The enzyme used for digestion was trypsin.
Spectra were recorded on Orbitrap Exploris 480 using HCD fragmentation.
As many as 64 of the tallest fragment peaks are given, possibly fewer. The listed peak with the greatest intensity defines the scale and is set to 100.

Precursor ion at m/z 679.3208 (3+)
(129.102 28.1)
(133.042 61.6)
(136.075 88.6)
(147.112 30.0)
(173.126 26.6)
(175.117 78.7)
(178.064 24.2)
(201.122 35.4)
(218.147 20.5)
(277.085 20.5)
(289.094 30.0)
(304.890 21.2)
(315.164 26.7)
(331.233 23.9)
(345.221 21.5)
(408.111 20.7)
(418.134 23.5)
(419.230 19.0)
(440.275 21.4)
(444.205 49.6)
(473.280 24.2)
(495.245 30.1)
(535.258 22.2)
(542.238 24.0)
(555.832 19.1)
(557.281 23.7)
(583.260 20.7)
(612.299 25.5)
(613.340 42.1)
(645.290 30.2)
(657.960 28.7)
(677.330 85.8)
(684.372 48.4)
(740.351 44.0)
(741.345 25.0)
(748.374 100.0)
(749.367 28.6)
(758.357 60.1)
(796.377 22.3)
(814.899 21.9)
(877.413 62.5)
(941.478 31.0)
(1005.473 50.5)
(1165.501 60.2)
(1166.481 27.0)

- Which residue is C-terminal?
  Residue: arginine (R).

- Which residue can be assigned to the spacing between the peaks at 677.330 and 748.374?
  Peak-to-peak difference 71.044; matches alanine (A), residue mass 71.037.

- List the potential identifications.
  ISGADINSIC[Carbamidomethyl]QEAGM[Oxidation]QAVR - secure, 99%

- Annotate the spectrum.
  133.042 → imm(C(cam))
173.126 → a(2)
175.117 → y(1)
201.122 → b(2)
289.094 → internal-C[Carbamidomethyl]Q
315.164 → internal-INS
345.221 → y(3)
418.134 → internal-C[Carbamidomethyl]QE
444.205 → b(5)
473.280 → y(4)
557.281 → b(6)
583.260 → y(10)²⁺
613.340 → y(6)-CH4SO
677.330 → y(6)
684.372 → y(7)-CH4SO
740.351 → b(8)-H2O
741.345 → b(8)-NH3
748.374 → y(7)
758.357 → b(8)
877.413 → y(8)
941.478 → y(9)-CH4SO
1005.473 → y(9)
1165.501 → y(10)

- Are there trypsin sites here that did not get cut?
  Count: 0.

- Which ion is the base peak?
  The m/z 748.374 peak is y(7), meaning the last 7 residues (AGMQAVR), charge 1+.

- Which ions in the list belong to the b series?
  b2, b5, b6 and b8.